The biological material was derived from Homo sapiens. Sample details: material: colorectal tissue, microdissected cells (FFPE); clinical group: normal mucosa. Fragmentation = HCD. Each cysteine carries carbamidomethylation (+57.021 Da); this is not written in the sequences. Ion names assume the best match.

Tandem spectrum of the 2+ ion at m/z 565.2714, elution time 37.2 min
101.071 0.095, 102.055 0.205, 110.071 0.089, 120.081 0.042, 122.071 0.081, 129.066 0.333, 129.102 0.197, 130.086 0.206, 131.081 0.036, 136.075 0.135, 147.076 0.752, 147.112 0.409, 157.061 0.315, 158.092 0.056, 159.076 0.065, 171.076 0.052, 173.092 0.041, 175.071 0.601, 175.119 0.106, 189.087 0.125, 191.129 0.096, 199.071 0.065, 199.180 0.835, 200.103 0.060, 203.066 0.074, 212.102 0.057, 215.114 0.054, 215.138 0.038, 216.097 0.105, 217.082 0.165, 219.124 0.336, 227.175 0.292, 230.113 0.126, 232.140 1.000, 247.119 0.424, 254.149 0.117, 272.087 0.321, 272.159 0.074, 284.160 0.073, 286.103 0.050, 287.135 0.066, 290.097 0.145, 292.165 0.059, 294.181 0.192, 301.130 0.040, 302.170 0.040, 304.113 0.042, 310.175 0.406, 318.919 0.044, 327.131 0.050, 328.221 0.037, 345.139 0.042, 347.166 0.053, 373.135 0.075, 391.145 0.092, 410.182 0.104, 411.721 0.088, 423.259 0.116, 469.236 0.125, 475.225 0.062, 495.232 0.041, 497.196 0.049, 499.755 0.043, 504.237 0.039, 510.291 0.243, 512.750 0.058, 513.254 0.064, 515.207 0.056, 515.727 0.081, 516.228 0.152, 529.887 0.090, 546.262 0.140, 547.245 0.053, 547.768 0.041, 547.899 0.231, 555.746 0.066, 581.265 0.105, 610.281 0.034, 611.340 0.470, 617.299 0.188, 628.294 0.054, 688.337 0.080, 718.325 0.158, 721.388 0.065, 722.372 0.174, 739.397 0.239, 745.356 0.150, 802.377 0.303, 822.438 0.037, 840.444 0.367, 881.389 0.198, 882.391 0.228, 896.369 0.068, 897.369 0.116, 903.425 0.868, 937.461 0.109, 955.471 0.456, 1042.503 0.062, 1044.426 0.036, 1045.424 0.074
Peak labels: 101.071: Q immonium | 129.102: y1-H2O | 130.086: y1-NH3 | 136.075: Y immonium | 147.076: a2 | 147.112: y1 | 157.061: b2-H2O | 175.071: b2 | 272.087: b3-H2O | 284.160: internal-TSL-H2O | 286.103: internal-SDT-H2O | 290.097: b3 | 292.165: y2-H2O | 302.170: internal-TSL | 304.113: internal-SDT | 310.175: y2 | 327.131: internal-DTQ-H2O | 345.139: internal-DTQ | 373.135: b4-H2O | 391.145: b4 | 411.721: y7-H2O++ | 423.259: y3 | 469.236: y8-H2O++ | 510.291: y4 | 512.750: y9-H2O++ | 513.254: y9-H2O++ 13C | 611.340: y5 | 721.388: y6-H2O | 722.372: y6-NH3 | 739.397: y6 | 822.438: y7-H2O | 840.444: y7 | 937.461: y8-H2O | 955.471: y8 | 1042.503: y9
Suggested sequence: SSDTQTSLYK (99%)
Modified residues: none; Formula: C47H76N12O20; Mass error: -1.4 ppm; Intensity explained: 42%; Bonds covered: 9 of 9; Source protein: Hydroxymethylglutaryl-CoA synthase, mitochondrial (HMGCS2, P54868); Species: Homo sapiens; Order taken from the database: none